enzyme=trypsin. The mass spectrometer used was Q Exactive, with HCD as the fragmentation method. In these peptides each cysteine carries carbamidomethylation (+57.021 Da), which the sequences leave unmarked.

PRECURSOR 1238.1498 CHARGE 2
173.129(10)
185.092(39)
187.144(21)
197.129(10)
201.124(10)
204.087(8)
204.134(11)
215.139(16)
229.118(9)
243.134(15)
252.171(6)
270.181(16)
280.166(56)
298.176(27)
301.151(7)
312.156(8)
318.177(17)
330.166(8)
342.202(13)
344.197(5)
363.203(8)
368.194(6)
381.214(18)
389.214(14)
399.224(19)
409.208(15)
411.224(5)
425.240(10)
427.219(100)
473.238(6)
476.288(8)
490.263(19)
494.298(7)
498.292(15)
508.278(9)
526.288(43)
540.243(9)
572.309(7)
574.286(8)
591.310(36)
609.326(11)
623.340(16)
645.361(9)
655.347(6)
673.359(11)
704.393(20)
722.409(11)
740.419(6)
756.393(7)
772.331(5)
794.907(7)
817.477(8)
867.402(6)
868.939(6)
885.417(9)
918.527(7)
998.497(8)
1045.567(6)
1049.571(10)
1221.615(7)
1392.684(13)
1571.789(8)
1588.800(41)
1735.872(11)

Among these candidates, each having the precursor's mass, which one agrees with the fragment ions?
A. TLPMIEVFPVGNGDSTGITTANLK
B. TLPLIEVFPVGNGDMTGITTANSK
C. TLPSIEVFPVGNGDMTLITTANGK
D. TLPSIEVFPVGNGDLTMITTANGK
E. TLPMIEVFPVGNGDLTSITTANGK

Choice C, TLPSIEVFPVGNGDMTLITTANGK.

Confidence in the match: 0.99
Explained peaks: int(SI-CO) at 173.129, int(PS) at 185.092, a2+ at 187.144, b2-H2O+ at 197.129, int(SI) at 201.124, y2+ at 204.134, b2+ at 215.139, int(EV) at 229.118, int(IE) at 243.134, int(LPS-H2O) at 280.166, int(LPS) at 298.176, y3-NH3+ at 301.151, int(SIE-H2O) at 312.156, y3+ at 318.177, int(SIE) at 330.166, int(IEV) at 342.202, int(VFP) at 344.197, int(PVGN) at 368.194, b4-H2O+ at 381.214, y4+ at 389.214, b4+ at 399.224, int(PSIE) at 427.219, y5-NH3+ at 473.238, y5+ at 490.263, b5-H2O+ at 494.298, int(PSIEV) at 526.288, int(PVGNGD) at 540.243, y6-NH3+ at 574.286, y6+ at 591.310, b6-H2O+ at 623.340, int(PSIEVF) at 673.359, y7+ at 704.393, b7-H2O+ at 722.409, b7+ at 740.419, y16++ at 794.907, y8+ at 817.477, y9+ at 918.527, y10+ at 1049.571, y12+ at 1221.615, y14+ at 1392.684, y16+ at 1588.800, y17+ at 1735.872